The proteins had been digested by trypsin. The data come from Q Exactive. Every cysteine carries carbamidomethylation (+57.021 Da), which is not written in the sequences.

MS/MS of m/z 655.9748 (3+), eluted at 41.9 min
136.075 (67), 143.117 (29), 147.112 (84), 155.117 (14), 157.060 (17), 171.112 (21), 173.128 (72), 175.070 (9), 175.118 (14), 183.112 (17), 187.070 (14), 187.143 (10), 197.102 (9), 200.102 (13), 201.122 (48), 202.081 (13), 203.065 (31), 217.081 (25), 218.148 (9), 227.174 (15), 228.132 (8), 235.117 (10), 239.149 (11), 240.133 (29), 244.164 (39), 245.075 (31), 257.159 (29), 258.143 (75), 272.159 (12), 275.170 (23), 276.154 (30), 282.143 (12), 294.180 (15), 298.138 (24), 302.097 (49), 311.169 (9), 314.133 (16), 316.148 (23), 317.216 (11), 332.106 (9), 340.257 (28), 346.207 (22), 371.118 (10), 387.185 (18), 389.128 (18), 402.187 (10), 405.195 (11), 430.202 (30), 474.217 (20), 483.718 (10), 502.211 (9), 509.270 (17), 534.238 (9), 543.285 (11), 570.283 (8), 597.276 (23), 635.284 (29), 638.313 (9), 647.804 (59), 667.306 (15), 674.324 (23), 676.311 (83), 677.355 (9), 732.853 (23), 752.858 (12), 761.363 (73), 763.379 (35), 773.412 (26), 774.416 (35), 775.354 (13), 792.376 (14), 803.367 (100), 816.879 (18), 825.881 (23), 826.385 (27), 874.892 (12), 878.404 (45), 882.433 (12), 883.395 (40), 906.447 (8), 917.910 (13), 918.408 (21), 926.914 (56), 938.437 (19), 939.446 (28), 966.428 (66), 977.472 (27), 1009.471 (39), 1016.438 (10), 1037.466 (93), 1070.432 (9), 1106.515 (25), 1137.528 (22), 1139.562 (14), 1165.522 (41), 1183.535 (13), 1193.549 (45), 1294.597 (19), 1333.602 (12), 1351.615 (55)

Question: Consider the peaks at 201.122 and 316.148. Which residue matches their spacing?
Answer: The peaks are 115.026 apart, matching aspartate (D) with residue mass 115.027.

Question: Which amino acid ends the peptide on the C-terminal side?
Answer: Lysine, K.

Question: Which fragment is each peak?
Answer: y1 at 147.112, y2 at 276.154, y3 at 405.195, y4 at 534.238, y5 at 635.284, y6 at 763.379, y7 at 878.404, y8 at 977.472, y9 at 1106.515, y10 at 1193.549, y10(2+) at 597.276, y11 at 1294.597, y11(2+) at 647.804, y12 at 1351.615, y12(2+) at 676.311, y13(2+) at 732.853, y14(2+) at 761.363, y15(2+) at 825.881, y16(2+) at 883.395, y17(2+) at 926.914, b2 at 201.122, b3 at 316.148, b5 at 502.211, y2-H2O at 258.143, y3-H2O at 387.185, y12-H2O at 1333.602, y12-H2O(2+) at 667.306, y15-H2O(2+) at 816.879, y17-H2O(2+) at 917.910, y17-NH3(2+) at 918.408, b2-H2O at 183.112, b3-H2O at 298.138, a2 at 173.128, a5 at 474.217, GL-CO internal at 143.117, GL internal at 171.112, SD-CO internal at 175.070, EG internal at 187.070, SD internal at 203.065, SE internal at 217.081, GLG internal at 228.132, DE internal at 245.075, LGT internal at 272.159, DEG internal at 302.097, SDE internal at 332.106, SDEG internal at 389.128, y15(2+) iso1 at 826.385

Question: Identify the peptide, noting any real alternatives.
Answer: LSDEGLGTSEVDKTEEEK (almost certain)

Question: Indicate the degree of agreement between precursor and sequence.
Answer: theoretical_mz=655.9760; error=-1.9 ppm.